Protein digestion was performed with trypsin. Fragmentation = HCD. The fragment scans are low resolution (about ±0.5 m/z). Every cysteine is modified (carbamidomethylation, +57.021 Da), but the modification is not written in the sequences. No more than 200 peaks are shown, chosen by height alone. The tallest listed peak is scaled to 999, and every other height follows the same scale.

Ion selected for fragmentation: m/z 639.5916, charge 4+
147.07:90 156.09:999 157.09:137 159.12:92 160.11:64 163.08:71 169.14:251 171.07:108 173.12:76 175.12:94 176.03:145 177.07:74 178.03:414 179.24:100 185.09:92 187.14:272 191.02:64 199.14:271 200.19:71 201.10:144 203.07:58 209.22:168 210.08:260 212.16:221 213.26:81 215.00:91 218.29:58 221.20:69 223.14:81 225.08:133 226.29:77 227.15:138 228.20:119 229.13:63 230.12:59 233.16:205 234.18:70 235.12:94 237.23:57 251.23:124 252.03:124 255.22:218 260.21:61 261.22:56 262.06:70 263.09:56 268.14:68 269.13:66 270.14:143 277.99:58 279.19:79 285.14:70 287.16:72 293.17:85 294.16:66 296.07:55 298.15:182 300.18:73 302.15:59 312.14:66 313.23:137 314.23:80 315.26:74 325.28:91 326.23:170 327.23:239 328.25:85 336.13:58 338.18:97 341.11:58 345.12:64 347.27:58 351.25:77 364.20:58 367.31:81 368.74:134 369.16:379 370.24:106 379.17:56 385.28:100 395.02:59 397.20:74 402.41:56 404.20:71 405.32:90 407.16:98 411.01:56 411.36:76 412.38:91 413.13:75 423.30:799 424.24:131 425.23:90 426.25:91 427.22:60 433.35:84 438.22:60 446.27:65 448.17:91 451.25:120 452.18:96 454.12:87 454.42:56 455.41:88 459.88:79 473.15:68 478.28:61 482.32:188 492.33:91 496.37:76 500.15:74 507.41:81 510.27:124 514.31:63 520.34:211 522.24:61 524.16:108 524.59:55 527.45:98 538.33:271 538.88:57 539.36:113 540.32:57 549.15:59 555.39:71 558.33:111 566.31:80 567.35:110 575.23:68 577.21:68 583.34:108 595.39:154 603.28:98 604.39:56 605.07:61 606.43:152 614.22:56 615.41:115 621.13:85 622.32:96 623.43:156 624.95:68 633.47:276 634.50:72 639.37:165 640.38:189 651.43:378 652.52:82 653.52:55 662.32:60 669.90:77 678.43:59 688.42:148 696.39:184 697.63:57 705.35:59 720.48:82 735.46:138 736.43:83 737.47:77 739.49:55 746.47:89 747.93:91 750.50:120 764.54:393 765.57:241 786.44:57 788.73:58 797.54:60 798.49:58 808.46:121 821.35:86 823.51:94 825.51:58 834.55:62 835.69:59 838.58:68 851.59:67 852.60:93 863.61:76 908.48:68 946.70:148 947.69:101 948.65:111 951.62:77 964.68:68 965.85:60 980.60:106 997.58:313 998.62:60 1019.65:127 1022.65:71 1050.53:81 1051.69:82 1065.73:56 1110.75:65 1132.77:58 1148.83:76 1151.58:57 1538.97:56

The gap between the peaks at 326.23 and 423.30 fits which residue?
The residue mass of proline (P) is 97.05, which matches the gap of 97.07.

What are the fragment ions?
156.09 y1 | 423.30 y4 | 764.54 b7 | 651.43 b6 | 997.58 y9 | 633.47 b6-H2O | 538.33 b5 | 765.57 b7 M+1 | 255.22 y2 | 520.34 b5-H2O | 326.23 y3 | 209.22 b2-H2O | 227.15 b2 | 424.24 y4 M+1 | 451.25 b4 | 405.32 y4-H2O | 746.47 b7-H2O | 433.35 b4-H2O | 652.52 b6 M+1 | 1148.83 b11 | 863.61 b8 | 634.50 b6-H2O M+1 | 964.68 b9 | 998.62 y9 M+1 | 786.44 y7 | 237.23 y2-H2O

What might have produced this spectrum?
LLSHSLLVTLACHLPNDFTPAVH
ID confidence: 0.99

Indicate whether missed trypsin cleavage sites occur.
No missed cleavages.